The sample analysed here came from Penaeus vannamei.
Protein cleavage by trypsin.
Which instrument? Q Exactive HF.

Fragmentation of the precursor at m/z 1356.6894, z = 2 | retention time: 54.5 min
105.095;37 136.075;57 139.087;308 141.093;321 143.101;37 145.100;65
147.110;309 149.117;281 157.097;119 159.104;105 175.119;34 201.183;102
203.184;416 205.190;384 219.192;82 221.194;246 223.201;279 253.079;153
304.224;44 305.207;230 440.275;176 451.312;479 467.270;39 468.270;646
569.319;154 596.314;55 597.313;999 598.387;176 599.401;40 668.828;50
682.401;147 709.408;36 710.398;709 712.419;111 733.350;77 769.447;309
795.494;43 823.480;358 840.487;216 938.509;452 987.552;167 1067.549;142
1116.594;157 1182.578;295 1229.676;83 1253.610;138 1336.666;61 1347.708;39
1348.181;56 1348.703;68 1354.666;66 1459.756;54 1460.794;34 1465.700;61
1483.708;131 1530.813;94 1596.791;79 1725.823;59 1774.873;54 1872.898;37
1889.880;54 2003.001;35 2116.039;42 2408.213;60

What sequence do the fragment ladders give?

The precursor at m/z 1356.6894, charge 2+, has a neutral mass of 2711.364 Da.

From a start of water plus a proton (19.018), the y ions read from the C-terminal end:
y1 451.312: +432.294 = K(+304.21)
y2 598.387: +147.075 = F
y3 712.419: +114.032 = N
y4 769.447: +57.028 = G
y5 840.487: +71.040 = A
y6 987.552: +147.065 = F
y7 1116.594: +129.042 = E
y8 1229.676: +113.082 = L/I
y10 1459.756: +230.080 = possibly E + T
y(n) 1774.873: +315.117 = possibly E + W
y(n) 1889.880: +115.007 = D
y(n) 2116.039: +226.159 = perhaps L/I + L/I
Whole peptide (MH+) minus the last y ion: 596.33 = a gap (residues unknown)

b ions read from the N-terminal end; the starting point is a proton (1.007):
b1 468.270: +467.263 = Y with the terminal +304.21
b2 597.313: +129.043 = E
b3 710.398: +113.085 = L/I
b4 823.480: +113.082 = L/I
b5 938.509: +115.029 = D
b6 1067.549: +129.040 = E
b7 1182.578: +115.029 = D
b8 1253.610: +71.032 = A
b9 1354.666: +101.056 = T
b10 1483.708: +129.042 = E
b11 1596.791: +113.083 = L/I
b12 1725.823: +129.032 = E
b13 1872.898: +147.075 = F

The peptide in the match is (itraq8)-YEIIDEDATEIEFAGNFK(itraq8), at 2711.379 Da by calculation. The masses do not tell L from I, so that choice is not read from the ladders.

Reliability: 99%
Annotation: b_2 597.313, b_3 710.398, b_1 468.270, y_1 451.312, b_5 938.509, b_4 823.480, y_4 769.447, b_7 1182.578, y_5 840.487, a_1 440.275, y_2 598.387, y_6 987.552, y_7 1116.594, a_2 569.319, a_3 682.401, b_6 1067.549, b_8 1253.610, b_10 1483.708, y_3 712.419, y_11 1530.813, y_8 1229.676, b_11 1596.791, b_9 1354.666, b_10-H2O 1465.700, b_9-H2O 1336.666, b_12 1725.823, immonium Y 136.075, precursor-NH3^2 1348.181, y_14 1889.880, y_13 1774.873, y_10 1459.756, y_16 2116.039, precursor-H2O^2 1347.708, b_13 1872.898, y_15 2003.001